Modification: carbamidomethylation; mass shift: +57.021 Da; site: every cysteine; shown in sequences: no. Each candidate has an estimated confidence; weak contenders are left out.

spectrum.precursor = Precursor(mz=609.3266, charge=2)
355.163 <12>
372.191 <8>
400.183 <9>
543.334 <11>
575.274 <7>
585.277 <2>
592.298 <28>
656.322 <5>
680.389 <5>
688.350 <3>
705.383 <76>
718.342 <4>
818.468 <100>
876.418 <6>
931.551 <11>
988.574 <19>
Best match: EAAQLISDATAK
Probability correct: 80%
Next best: none of these (prob. 20%)
Peaks accounted for:
372.191  a4
400.183  b4
575.274  y6-17
592.298  y6
688.350  y7-17
705.383  y7
818.468  y8

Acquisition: Taxon: Arabidopsis thaliana. Experimental condition: strain: Col-0; time: 2.5 weeks growth; medium: soil, 16 hour photoperiod. For digestion, trypsin was used. MS/MS acquired on Q Exactive.